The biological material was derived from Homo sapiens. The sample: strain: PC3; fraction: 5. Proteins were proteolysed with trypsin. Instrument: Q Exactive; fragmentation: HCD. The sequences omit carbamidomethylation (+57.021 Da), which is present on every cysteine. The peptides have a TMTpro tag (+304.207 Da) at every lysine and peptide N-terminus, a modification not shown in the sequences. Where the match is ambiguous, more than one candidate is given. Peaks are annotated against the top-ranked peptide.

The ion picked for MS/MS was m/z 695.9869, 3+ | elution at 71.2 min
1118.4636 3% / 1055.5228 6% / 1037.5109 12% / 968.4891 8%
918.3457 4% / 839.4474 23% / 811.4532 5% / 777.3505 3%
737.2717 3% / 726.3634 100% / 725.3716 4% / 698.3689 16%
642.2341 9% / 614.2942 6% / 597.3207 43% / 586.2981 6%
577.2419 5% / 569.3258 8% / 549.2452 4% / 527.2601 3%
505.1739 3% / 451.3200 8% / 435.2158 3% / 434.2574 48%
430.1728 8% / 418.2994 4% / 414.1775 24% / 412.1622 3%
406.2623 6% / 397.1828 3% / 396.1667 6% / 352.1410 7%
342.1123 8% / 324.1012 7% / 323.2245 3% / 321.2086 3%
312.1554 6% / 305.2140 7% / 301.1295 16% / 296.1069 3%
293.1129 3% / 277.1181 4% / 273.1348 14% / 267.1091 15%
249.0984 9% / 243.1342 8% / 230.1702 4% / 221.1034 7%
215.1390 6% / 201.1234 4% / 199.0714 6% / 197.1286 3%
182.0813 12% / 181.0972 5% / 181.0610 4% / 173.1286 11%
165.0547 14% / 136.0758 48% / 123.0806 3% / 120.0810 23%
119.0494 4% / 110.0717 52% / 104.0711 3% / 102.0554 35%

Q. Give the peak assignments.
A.
| m/z | ion |
|---|---|
| 182.0813 | y1 |
| 342.1123 | y2 |
| 505.1739 | y3 |
| 642.2341 | y4 |
| 918.3457 | y6 |
| 1118.4636 | y8 |
| 434.2574 | b1 |
| 597.3207 | b2 |
| 726.3634 | b3 |
| 839.4474 | b4 |
| 968.4891 | b5 |
| 1055.5228 | b6 |
| 324.1012 | y2-H2O |
| 1037.5109 | b6-H2O |
| 406.2623 | a1 |
| 569.3258 | a2 |
| 698.3689 | a3 |
| 811.4532 | a4 |
| 173.1286 | internal SL-CO |
| 201.1234 | internal SL |
| 215.1390 | internal EL-CO |
| 243.1342 | internal EL |
| 249.0984 | internal EH-H2O |
| 267.1091 | internal EH |
| 273.1348 | internal HY-CO |
| 277.1181 | internal FE |
| 293.1129 | internal YE |
| 301.1295 | internal HY |
| 396.1667 | internal FEH-H2O |
| 412.1622 | internal EHY-H2O |
| 414.1775 | internal FEH |
| 430.1728 | internal EHY |
| 527.2601 | internal LFEH |
| 577.2419 | internal FEHY |
| 102.0554 | imm E |
| 110.0717 | imm H |
| 120.0810 | imm F |
| 136.0758 | imm Y |
| 305.2140 | whole tag |

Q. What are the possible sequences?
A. EYELESLFEHYCY (prob. 0.99)

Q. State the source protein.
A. Xaa-Pro dipeptidase (PEPD, P12955), residues 219 to 231.

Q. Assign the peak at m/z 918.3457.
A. m/z 918.3457: y6, the last 6 residues (FEHYCY), charge 1+.

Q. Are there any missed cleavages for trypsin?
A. Missed sites: 0.

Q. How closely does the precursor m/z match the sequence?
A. A theoretical m/z of 695.9860 puts the error at +1.3 ppm.